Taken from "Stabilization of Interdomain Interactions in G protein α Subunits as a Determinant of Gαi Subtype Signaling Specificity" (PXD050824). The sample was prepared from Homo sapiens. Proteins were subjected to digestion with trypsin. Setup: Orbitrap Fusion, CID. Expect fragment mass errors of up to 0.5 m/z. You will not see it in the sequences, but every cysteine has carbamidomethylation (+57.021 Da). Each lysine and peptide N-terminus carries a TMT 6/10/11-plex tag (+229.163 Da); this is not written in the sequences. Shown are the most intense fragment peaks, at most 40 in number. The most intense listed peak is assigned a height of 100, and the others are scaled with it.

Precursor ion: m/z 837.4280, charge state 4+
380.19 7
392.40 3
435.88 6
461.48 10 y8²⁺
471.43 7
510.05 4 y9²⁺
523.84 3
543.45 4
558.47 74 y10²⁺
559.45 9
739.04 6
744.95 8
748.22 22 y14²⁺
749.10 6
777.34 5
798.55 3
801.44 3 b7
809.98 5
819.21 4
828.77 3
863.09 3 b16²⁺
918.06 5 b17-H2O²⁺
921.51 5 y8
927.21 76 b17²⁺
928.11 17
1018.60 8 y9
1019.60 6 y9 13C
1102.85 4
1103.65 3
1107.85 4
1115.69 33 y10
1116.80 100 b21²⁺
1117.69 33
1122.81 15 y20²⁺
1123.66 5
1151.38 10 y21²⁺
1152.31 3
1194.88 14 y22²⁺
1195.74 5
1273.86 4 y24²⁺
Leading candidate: AIASASASASGPCVHQQPPGQPPPPQLSSHR (0.90)
Elemental formula: C140[13C]4H229N44[15N]O45S
Calculated monoisotopic mass: 3345.6839 Da
Intensity explained: 72%
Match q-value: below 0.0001
Protein's organism: Homo sapiens
Order not shown by the fragments: A1-A7, S8-A9, P12-Q16, P18-Q21, P24-R31